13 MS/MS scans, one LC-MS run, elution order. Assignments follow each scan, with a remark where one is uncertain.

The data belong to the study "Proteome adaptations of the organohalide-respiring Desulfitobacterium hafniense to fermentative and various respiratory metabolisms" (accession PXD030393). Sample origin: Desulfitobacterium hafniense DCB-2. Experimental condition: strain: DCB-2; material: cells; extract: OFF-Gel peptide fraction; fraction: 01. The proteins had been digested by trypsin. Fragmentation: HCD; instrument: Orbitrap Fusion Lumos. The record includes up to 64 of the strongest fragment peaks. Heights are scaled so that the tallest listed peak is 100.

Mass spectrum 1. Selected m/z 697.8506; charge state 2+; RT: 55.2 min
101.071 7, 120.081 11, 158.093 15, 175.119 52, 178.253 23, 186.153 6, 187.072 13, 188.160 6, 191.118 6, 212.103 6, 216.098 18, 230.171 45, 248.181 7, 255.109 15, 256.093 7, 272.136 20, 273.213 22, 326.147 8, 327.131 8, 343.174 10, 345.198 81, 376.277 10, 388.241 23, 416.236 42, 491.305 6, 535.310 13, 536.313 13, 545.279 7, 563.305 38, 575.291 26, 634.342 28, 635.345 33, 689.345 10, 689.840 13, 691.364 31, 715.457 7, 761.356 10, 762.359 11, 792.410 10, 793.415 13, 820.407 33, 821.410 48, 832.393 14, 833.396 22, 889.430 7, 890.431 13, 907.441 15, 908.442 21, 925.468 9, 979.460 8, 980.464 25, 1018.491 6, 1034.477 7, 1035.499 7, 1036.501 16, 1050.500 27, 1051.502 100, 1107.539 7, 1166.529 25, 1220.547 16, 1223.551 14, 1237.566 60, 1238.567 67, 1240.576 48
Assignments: 175.12 (y1 +R), 575.29 (y5), 761.36 (y7 +GE), 832.39 (y8 +A), 979.46 (y9 +F), 1050.50 (y10 +A), 345.20 (b1 +[TMT6plex]-D), 416.24 (b2 +A), 563.31 (b3 +F), 634.34 (b4 +A), 691.36 (b5 +G), 820.41 (b6 +E), 907.44 (b7 +S), 1035.50 (b8 +Q), 158.09 (y1-NH3), 272.14 (y2-NH3), 343.17 (y3-NH3), 889.43 (b7-H2O), 388.24 (a2), 535.31 (a3), 792.41 (a6), 101.07 (immonium Q), 120.08 (immonium F), 230.17 (whole tag)
Match: [TMT6plex]-DAFAGESQANR
Match probability: 0.99
Chemical formula: C55[13C]4H92N17[15N]O21; Protein's organism: Desulfitobacterium hafniense; Neutral mass: 1393.687 Da; Peptide ends: one end was not made by the enzyme; Stretches of unproven order: A9-N10

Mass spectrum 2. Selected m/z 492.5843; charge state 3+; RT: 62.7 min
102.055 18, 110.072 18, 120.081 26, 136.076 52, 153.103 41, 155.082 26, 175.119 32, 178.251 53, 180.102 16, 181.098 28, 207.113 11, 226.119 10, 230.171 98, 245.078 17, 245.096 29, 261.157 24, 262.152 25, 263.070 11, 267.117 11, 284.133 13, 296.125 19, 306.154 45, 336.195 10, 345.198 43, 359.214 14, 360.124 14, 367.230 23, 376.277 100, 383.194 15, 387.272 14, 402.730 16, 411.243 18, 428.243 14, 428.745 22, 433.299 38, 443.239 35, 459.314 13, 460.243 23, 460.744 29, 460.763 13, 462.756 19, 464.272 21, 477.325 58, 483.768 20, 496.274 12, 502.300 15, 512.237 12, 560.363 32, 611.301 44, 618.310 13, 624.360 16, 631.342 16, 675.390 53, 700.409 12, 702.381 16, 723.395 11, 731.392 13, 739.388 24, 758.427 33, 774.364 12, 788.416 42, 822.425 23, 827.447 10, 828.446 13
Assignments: 175.12 (y1 +R), 387.27 (y3 +IV), 502.30 (y4 +D), 631.34 (y5 +Q[Deamidated]), 702.38 (y6 +A), 367.23 (b1 +[TMT6plex]-H), 496.27 (b2 +E), 611.30 (b3 +D), 306.15 (b3(2+)), 774.36 (b4 +Y), 102.06 (immonium E), 110.07 (immonium H), 136.08 (immonium Y), 230.17 (whole tag)
Match: [TMT6plex]-HEDYAQ[Deamidated]DIVR
Match probability: 0.99
Chemical formula: C61[13C]4H99N16[15N]O22; Protein's organism: Desulfitobacterium hafniense; Neutral mass: 1474.731 Da; Stretches of unproven order: I8-V9

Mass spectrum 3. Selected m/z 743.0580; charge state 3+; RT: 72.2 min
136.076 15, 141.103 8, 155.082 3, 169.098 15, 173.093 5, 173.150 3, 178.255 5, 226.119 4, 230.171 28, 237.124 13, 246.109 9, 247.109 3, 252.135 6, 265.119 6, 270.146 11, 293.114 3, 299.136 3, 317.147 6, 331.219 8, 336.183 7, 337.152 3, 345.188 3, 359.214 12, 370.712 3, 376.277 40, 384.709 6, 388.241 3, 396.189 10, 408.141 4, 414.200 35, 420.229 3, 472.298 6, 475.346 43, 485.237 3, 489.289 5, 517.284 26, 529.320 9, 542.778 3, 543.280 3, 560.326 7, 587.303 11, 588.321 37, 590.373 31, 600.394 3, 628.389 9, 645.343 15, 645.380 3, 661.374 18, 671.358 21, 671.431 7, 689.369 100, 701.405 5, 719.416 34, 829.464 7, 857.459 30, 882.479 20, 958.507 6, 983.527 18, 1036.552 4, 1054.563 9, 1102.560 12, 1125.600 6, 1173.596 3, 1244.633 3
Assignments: -
Match: unidentified
Neutral mass: 2226.152 Da

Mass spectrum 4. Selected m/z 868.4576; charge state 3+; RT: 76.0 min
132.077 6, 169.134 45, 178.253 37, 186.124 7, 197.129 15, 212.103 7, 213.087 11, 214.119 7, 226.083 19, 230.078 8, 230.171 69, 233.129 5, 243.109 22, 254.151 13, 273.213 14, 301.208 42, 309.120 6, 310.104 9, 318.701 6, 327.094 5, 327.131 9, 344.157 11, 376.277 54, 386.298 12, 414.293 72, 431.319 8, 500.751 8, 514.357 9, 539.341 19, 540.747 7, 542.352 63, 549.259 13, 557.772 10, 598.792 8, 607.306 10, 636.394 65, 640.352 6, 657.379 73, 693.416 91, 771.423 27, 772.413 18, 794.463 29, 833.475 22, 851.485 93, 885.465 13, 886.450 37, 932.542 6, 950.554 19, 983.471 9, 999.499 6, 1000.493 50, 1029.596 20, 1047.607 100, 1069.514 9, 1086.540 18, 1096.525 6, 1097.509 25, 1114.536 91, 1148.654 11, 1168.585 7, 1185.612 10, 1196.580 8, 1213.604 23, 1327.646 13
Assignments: 376.28 (y1 +K[TMT6plex]), 539.34 (y2 +Y), 636.39 (y3 +P), 318.70 (y3(2+)), 693.42 (y4 +G), 794.46 (y5 +T), 851.49 (y6 +G), 950.55 (y7 +V), 1047.61 (y8 +P), 1148.65 (y9 +T), 301.21 (b1 +[TMT6plex]-A), 414.29 (b2 +L), 542.35 (b3 +Q), 657.38 (b4 +D), 771.42 (b5 +N), 886.45 (b6 +N[Deamidated]), 1000.49 (b7 +N), 1114.54 (b8 +N), 1213.60 (b9 +V), 1327.65 (b10 +N), 833.48 (y6-H2O), 932.54 (y7-H2O), 1029.60 (y8-H2O), 1086.54 (y18-H2O(2+)), 640.35 (b4-NH3), 983.47 (b7-NH3), 1096.53 (b8-H2O), 1097.51 (b8-NH3), 1196.58 (b9-NH3), 273.21 (a1), 386.30 (a2), 514.36 (a3), 1185.61 (a9), 169.13 (int PV-CO), 186.12 (int NV-CO), 197.13 (int PV), 214.12 (int NV), 230.08 (int DN), 243.11 (int NQ), 254.15 (int PVG), 344.16 (int NQT), 230.17 (whole tag)
Match: [TMT6plex]-ALQDNN[Deamidated]NNVNQTPVGTGPYK[TMT6plex]
Match probability: 0.50
Could also be: [TMT6plex]-ALQDNNN[Deamidated]NVNQTPVGTGPYK[TMT6plex] 0.35; [TMT6plex]-ALQDN[Deamidated]NNNVNQTPVGTGPYK[TMT6plex] 0.15
Protein's organism: Desulfitobacterium hafniense; Neutral mass: 2602.351 Da

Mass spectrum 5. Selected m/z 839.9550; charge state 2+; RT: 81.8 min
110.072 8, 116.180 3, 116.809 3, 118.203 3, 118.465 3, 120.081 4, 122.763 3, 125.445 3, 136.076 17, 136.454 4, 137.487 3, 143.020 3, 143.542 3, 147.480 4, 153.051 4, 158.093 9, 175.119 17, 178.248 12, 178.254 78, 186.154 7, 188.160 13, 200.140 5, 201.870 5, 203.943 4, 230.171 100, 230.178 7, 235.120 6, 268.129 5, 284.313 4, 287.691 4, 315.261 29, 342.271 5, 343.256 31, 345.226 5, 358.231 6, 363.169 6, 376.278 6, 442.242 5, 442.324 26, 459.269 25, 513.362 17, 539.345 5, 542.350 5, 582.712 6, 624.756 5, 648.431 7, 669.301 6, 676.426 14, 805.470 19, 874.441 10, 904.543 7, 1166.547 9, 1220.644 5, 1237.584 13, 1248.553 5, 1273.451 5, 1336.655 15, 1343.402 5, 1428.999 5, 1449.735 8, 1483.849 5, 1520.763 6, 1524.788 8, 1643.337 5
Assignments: 175.12 (y1 +R), 345.23 (y3 +IG), 459.27 (y4 +N), 874.44 (y8), 1166.55 (y10 +YE), 1237.58 (y11 +A), 1336.66 (y12 +V), 343.26 (b1 +[TMT6plex]-I), 442.32 (b2 +V), 513.36 (b3 +A), 676.43 (b4 +Y), 805.47 (b5 +E), 904.54 (b6 +V), 1220.64 (b9 +NSN[Deamidated]), 158.09 (y1-NH3), 442.24 (y4-NH3), 315.26 (a1), 648.43 (a4), 136.08 (immonium Y), 230.17 (whole tag)
Match: [TMT6plex]-IVAYEVNSN[Deamidated]NIGR
Match probability: 0.95
Chemical formula: C70[13C]4H120N19[15N]O24; Protein's organism: Desulfitobacterium hafniense; Neutral mass: 1677.895 Da; Stretches of unproven order: N7-N9, I11-G12

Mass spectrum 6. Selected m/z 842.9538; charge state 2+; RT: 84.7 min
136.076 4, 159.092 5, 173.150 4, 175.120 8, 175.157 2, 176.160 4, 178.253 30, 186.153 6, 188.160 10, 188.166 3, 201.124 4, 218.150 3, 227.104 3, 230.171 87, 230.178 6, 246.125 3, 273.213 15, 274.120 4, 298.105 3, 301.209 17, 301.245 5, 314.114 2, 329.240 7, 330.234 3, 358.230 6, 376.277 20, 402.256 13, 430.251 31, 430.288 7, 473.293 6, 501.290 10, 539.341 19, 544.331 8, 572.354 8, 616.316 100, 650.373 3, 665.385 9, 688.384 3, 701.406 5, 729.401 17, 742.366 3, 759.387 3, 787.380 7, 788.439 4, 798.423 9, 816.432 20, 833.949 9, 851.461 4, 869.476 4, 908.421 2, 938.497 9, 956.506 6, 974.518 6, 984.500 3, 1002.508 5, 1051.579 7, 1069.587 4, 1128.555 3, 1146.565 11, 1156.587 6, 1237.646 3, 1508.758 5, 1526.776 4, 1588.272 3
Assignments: 376.28 (y1 +K[TMT6plex]), 539.34 (y2 +Y), 869.48 (y4 +W[Oxidation]Q), 956.51 (y5 +S), 1069.59 (y6 +I), 301.21 (b1 +[TMT6plex]-A), 430.25 (b2 +E), 501.29 (b3 +A), 616.32 (b4 +D), 729.40 (b5 +I), 816.43 (b6 +S), 1146.57 (b8 +W[Oxidation]Q), 650.37 (y3-NH3), 851.46 (y4-H2O), 938.50 (y5-H2O), 1051.58 (y6-H2O), 1237.65 (y8-H2O), 798.42 (b6-H2O), 1128.56 (b8-H2O), 273.21 (a1), 402.26 (a2), 473.29 (a3), 701.41 (a5), 788.44 (a6), 833.95 (p-H2O(2+)), 201.12 (int IS), 136.08 (immonium Y), 159.09 (immonium W), 230.17 (whole tag)
Match: [TMT6plex]-AEADISW[Oxidation]QYK[TMT6plex]
Match probability: 0.30
Neutral mass: 1683.893 Da

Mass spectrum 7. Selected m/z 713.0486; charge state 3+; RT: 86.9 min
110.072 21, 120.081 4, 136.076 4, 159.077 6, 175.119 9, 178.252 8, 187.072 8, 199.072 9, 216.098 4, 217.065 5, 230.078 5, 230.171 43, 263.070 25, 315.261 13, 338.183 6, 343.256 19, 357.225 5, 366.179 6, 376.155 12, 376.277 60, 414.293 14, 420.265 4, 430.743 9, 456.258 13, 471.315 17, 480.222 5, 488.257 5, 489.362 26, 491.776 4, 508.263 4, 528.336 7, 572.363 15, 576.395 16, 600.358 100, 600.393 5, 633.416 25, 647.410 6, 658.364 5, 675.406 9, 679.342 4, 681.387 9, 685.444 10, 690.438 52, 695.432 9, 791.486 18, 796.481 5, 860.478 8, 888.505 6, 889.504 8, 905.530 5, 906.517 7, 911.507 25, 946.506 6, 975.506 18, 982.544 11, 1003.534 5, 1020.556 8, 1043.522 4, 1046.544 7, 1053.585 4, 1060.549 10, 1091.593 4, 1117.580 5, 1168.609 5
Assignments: 376.28 (y1 +K[TMT6plex]), 489.36 (y2 +I), 576.40 (y3 +S), 633.42 (y4 +G), 690.44 (y5 +G), 791.49 (y6 +T), 906.52 (y7 +N[Deamidated]), 1020.56 (y8 +N), 1091.59 (y9 +A), 343.26 (b1 +[TMT6plex]-I), 414.29 (b2 +A), 471.32 (b3 +G), 600.36 (b4 +E), 860.48 (b6 +LM[Oxidation]), 975.51 (b7 +D), 1046.54 (b8 +A), 1117.58 (b9 +A), 888.51 (y7-H2O), 1003.53 (y8-NH3), 695.43 (b5-H2O), 796.48 (b6-CH4SO), 911.51 (b7-CH4SO), 982.54 (b8-CH4SO), 1053.59 (b9-CH4SO), 315.26 (a1), 572.36 (a4), 159.08 (int TG), 187.07 (int GE), 216.10 (int TGG), 230.08 (int NN[Deamidated]), 263.07 (int M[Oxidation]D), 376.16 (int LM[Oxidation]D), 230.17 (whole tag)
Match: [TMT6plex]-IAGELM[Oxidation]DAANN[Deamidated]TGGSIK[TMT6plex]
Match probability: 0.50
Could also be: [TMT6plex]-IAGELM[Oxidation]DAAN[Deamidated]NTGGSIK[TMT6plex] 0.50
Protein's organism: Desulfitobacterium hafniense; Neutral mass: 2136.124 Da

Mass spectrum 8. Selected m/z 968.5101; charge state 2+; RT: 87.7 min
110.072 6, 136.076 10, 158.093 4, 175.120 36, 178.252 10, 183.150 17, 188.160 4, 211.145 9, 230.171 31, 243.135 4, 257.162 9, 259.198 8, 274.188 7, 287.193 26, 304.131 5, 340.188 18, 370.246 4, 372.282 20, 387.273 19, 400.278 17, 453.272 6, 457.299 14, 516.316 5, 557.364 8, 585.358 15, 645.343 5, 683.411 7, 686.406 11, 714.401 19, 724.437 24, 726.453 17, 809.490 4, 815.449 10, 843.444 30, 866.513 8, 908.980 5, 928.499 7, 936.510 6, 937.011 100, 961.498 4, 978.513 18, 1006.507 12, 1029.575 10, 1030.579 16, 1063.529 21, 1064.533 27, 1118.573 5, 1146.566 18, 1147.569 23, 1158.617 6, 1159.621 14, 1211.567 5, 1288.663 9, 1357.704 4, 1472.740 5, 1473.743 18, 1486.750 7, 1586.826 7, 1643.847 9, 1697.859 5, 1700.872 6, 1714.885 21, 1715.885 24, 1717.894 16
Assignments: 175.12 (y1 +R), 274.19 (y2 +V), 387.27 (y3 +I), 516.32 (y4 +E), 726.45 (y6 +PI), 287.19 (b1 +[TMT6plex]-G), 400.28 (b2 +L), 457.30 (b3 +G), 585.36 (b4 +Q), 714.40 (b5 +E), 843.44 (b6 +E), 1006.51 (b7 +Y), 1063.53 (b8 +G), 158.09 (y1-NH3), 257.16 (y2-NH3), 370.25 (y3-NH3), 809.49 (y7-CH4SO), 866.51 (y8-CH4SO), 1029.58 (y9-CH4SO), 1158.62 (y10-CH4SO), 1472.74 (y13-CH4SO), 1146.57 (b9-CH4SO), 259.20 (a1), 372.28 (a2), 557.36 (a4), 686.41 (a5), 815.45 (a6), 978.51 (a7), 936.51 (p-CH4SO(2+)), 340.19 (int PIE), 453.27 (int PIEI), 136.08 (immonium Y), 230.17 (whole tag), 1064.53 (b8 13C), 1147.57 (b9-CH4SO 13C)
Match: [TMT6plex]-GLGQEEYGM[Oxidation]PIEIVR
Match probability: 0.98
Chemical formula: C82[13C]4H139N20[15N]O27S; Protein's organism: Desulfitobacterium hafniense; Neutral mass: 1935.006 Da; Peptide ends: one end was not made by the enzyme; Stretches of unproven order: P10-I11

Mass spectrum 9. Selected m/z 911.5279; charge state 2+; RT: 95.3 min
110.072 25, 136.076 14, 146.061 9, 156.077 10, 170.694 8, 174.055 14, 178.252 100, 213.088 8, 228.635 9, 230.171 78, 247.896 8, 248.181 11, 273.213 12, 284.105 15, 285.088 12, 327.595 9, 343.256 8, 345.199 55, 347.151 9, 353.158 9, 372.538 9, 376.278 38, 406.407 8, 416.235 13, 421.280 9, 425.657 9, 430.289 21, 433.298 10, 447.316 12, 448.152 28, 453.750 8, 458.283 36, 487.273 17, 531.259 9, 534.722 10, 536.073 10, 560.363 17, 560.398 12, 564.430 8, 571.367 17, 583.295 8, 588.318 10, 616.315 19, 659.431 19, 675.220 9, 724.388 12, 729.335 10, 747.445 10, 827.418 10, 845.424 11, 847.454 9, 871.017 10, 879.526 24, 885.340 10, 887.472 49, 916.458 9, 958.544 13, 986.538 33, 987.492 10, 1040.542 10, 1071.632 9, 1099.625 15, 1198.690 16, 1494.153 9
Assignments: 376.28 (y1 +K[TMT6plex]), 345.20 (b1 +[TMT6plex]-D), 458.28 (b2 +L), 571.37 (b3 +L), 887.47 (b6 +NSD), 986.54 (b7 +V), 1099.63 (b8 +I), 1198.69 (b9 +V), 560.36 (y3-CH4SO), 659.43 (y4-CH4SO), 430.29 (a2), 958.54 (a7), 1071.63 (a8), 879.53 (p-CH4SO(2+)), 230.17 (whole tag)
Match: [TMT6plex]-DLLNSDVIVM[Oxidation]TK[TMT6plex]
Match probability: 0.99
Chemical formula: C74[13C]8H142N16[15N]2O25S; Protein's organism: Desulfitobacterium hafniense; Neutral mass: 1821.041 Da; Peptide ends: one end was not made by the enzyme; Stretches of unproven order: N4-D6, M10-T11

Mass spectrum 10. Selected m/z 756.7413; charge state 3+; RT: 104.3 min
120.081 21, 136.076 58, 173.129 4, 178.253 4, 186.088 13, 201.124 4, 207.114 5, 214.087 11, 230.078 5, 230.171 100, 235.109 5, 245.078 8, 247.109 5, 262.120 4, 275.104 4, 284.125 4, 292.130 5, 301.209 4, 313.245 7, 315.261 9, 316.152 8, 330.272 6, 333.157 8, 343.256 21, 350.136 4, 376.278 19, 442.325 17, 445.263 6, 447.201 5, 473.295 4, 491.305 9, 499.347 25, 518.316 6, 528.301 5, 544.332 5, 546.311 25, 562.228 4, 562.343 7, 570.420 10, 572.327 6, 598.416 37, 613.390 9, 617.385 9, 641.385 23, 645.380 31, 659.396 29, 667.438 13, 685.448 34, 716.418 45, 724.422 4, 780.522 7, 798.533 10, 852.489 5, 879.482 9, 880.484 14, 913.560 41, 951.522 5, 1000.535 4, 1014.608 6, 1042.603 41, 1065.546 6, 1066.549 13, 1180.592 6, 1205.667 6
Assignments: -
Match: unknown
Neutral mass: 2267.202 Da

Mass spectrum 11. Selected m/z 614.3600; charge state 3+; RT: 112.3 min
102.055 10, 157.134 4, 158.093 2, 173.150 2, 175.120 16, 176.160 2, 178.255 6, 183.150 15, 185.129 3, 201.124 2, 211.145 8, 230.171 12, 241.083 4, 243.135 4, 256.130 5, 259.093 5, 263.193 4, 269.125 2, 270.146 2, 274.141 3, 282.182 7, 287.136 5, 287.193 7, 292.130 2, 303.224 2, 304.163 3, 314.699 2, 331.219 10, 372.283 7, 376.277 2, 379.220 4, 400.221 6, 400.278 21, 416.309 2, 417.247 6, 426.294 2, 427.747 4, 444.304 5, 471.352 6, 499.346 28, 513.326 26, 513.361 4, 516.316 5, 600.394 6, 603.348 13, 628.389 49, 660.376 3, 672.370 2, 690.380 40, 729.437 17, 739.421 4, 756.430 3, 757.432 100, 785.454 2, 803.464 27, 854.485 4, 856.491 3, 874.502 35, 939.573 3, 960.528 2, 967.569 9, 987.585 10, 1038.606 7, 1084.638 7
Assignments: 175.12 (y1 +R), 304.16 (y2 +E), 417.25 (y3 +L), 516.32 (y4 +V), 603.35 (y5 +S), 690.38 (y6 +S), 803.46 (y7 +L), 874.50 (y8 +A), 987.59 (y9 +L), 1084.64 (y10 +P), 287.19 (b1 +[TMT6plex]-G), 400.28 (b2 +L), 499.35 (b3 +V), 628.39 (b4 +E), 757.43 (b5 +E), 854.49 (b6 +P), 967.57 (b7 +L), 1038.61 (b8 +A), 158.09 (y1-NH3), 287.14 (y2-NH3), 400.22 (y3-NH3), 672.37 (y6-H2O), 785.45 (y7-H2O), 856.49 (y8-H2O), 739.42 (b5-H2O), 372.28 (a2), 471.35 (a3), 600.39 (a4), 729.44 (a5), 939.57 (a7), 157.13 (int LA-CO), 183.15 (int PL-CO), 185.13 (int LA), 201.12 (int LS), 211.15 (int PL), 241.08 (int EE-H2O), 243.14 (int LE), 256.13 (int SSV-H2O), 259.09 (int EE), 274.14 (int SSV), 282.18 (int PLA), 102.06 (immonium E), 230.17 (whole tag)
Match: [TMT6plex]-GLVEEPLALSSVLER
Match probability: 0.99
Chemical formula: C79[13C]4H142N19[15N]O26; Protein's organism: Desulfitobacterium hafniense; Neutral mass: 1840.058 Da; Peptide ends: one end was not made by the enzyme; Stretches of unproven order: none

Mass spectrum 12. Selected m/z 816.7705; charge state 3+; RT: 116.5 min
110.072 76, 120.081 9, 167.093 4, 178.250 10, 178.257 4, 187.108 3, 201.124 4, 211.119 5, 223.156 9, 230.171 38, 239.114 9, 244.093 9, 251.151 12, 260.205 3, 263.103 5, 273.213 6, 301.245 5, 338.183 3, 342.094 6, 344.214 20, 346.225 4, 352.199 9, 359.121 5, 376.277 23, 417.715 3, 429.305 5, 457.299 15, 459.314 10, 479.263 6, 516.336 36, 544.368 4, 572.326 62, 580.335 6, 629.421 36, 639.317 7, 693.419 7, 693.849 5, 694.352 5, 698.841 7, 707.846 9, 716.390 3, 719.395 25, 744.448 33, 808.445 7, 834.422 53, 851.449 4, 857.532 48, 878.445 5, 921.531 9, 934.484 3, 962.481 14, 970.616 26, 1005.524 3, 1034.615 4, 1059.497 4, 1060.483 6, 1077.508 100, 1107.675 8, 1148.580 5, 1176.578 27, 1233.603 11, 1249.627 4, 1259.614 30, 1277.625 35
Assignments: 376.28 (y1 +K[TMT6plex]), 580.34 (y3 +GM[Oxidation]), 693.42 (y4 +L), 808.45 (y5 +D), 921.53 (y6 +L), 1034.62 (y7 +L), 344.21 (b1 +[TMT6plex]-N), 457.30 (b2 +L), 572.33 (b3 +D), 719.40 (b4 +F), 834.42 (b5 +D), 962.48 (b6 +Q), 1077.51 (b7 +D), 1176.58 (b8 +V), 1277.63 (b9 +T), 707.85 (b10(2+) +H), 878.45 (b13(2+) +LLD), 459.31 (y2-CH4SO), 516.34 (y3-CH4SO), 629.42 (y4-CH4SO), 744.45 (y5-CH4SO), 857.53 (y6-CH4SO), 970.62 (y7-CH4SO), 1107.68 (y8-CH4SO), 1059.50 (b7-H2O), 1060.48 (b7-NH3), 1259.61 (b9-H2O), 698.84 (b10-H2O(2+)), 429.31 (a2), 934.48 (a6), 1148.58 (a8), 1249.63 (a9), 201.12 (int VT), 211.12 (int TH-CO), 223.16 (int HL-CO), 239.11 (int TH), 244.09 (int DQ), 251.15 (int HL), 263.10 (int DF), 338.18 (int VTH), 352.20 (int THL), 359.12 (int DQD), 479.26 (int HLLD), 110.07 (immonium H), 120.08 (immonium F), 230.17 (whole tag)
Match: [TMT6plex]-NLDFDQDVTHLLDLGM[Oxidation]K[TMT6plex]
Match probability: 0.99
Chemical formula: C102[13C]8H176N24[15N]2O34S; Protein's organism: Desulfitobacterium hafniense; Neutral mass: 2447.290 Da; Peptide ends: one end was not made by the enzyme; Stretches of unproven order: G15-M16

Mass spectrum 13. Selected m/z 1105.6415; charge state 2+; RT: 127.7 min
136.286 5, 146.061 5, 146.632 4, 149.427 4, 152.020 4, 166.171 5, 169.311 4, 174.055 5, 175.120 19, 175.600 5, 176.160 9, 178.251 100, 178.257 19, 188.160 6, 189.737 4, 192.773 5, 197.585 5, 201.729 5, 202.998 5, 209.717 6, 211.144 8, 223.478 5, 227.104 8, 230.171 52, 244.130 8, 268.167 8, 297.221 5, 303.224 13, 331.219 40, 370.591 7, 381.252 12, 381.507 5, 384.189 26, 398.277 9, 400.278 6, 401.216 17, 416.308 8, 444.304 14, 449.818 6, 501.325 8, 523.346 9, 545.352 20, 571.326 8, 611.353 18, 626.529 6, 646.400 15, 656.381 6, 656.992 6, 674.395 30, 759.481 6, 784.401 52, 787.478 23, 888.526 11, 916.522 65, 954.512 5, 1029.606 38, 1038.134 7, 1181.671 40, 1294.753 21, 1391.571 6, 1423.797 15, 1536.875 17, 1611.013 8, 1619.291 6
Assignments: 175.12 (y1 +R), 401.22 (y3 +PE), 611.35 (y5 +PL), 1181.67 (y10), 1294.75 (y11 +L), 1423.80 (y12 +E), 1536.88 (y13 +L), 331.22 (b1 +[TMT6plex]-T), 444.30 (b2 +L), 545.35 (b3 +T), 674.40 (b4 +E), 787.48 (b5 +L), 916.52 (b6 +E), 1029.61 (b7 +L), 384.19 (y3-NH3), 784.40 (y6-NH3), 954.51 (y8-NH3), 656.38 (b4-H2O), 303.22 (a1), 416.31 (a2), 646.40 (a4), 759.48 (a5), 888.53 (a6), 211.14 (int LP), 227.10 (int PE), 268.17 (int PLG), 381.25 (int LPLG), 571.33 (int PLGLW[Trp->Kynurenin]), 230.17 (whole tag)
Match: [TMT6plex]-TLTELELPLGLW[Trp->Kynurenin]PLPER
Match probability: 0.85
Chemical formula: C100[13C]4H169N22[15N]O29; Protein's organism: Desulfitobacterium hafniense; Neutral mass: 2209.268 Da; Stretches of unproven order: P8-W12, P13-L14, P15-E16